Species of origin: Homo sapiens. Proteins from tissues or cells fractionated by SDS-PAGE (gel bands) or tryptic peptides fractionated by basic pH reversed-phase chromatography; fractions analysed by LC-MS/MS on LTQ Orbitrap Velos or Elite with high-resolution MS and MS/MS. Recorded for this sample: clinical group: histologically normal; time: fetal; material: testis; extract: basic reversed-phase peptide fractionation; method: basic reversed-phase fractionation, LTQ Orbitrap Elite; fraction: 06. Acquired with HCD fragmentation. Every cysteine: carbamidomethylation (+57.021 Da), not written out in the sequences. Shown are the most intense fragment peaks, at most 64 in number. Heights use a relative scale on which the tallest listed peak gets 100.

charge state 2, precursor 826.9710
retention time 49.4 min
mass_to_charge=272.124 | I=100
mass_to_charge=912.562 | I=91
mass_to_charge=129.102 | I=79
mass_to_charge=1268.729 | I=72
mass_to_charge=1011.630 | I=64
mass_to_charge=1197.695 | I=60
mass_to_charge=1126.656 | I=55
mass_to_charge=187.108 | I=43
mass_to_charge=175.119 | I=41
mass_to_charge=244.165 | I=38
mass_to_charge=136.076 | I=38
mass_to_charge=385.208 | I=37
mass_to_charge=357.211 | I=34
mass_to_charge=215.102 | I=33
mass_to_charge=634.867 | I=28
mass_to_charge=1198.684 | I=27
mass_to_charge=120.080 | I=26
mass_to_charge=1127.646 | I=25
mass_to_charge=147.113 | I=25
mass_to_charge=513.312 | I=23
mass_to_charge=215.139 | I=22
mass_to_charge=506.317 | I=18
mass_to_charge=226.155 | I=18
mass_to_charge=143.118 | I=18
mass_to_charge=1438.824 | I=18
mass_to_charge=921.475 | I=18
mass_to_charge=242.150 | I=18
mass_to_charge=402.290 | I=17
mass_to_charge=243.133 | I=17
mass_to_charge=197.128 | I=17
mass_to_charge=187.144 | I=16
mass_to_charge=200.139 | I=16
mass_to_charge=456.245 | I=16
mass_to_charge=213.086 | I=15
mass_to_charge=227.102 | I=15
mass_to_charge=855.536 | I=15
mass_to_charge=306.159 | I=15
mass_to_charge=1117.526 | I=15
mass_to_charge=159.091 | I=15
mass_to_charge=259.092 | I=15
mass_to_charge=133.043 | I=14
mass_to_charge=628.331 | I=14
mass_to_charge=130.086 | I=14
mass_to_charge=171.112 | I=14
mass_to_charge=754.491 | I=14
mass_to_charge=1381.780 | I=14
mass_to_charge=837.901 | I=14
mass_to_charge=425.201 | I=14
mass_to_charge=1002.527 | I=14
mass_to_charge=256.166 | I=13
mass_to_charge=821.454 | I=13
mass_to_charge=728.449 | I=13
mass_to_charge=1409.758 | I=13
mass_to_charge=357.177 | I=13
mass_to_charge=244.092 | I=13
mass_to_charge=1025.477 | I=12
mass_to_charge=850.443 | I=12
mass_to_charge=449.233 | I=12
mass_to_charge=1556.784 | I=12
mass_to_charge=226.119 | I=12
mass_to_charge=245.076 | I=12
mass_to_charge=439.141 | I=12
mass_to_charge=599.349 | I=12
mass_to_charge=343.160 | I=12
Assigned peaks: [(129.102, "y1-H2O+"), (130.086, "y1-NH3+"), (143.118, "int(GL-CO)"), (147.113, "y1+"), (171.112, "int(GL)"), (187.108, "a2+"), (187.144, "int(TL-CO)"), (197.128, "int(TL-H2O)"), (215.102, "b2+"), (215.139, "int(TL)"), (226.155, "y2-H2O+"), (242.150, "int(LQ)"), (244.165, "y2+"), (256.166, "int(LAA)"), (272.124, "b3+"), (343.160, "int(ADVG)"), (357.177, "int(AADV)"), (357.211, "a4+"), (385.208, "b4+"), (456.245, "b5+"), (506.317, "y9++"), (599.349, "y11++"), (634.867, "y12++"), (754.491, "y6+"), (855.536, "y7+"), (912.562, "y8+"), (1011.630, "y9+"), (1126.656, "y10+"), (1197.695, "y11+"), (1268.729, "y12+"), (1438.824, "y14+")]
Peptide: DVGLAADVGTLQRLPK, 0.99
Elemental formula: C72H125N21O23; Theoretical neutral mass: 1651.9257 Da; Error: +1.0 ppm; Intensity explained: 65%; From protein: Delta(3,5)-Delta(2,4)-dienoyl-CoA isomerase, mitochondrial (ECH1, Q13011); Location: 199-214; Neutral mass: 1651.927 Da; Order not fixed by the main ion series: D1-V2, L11-L14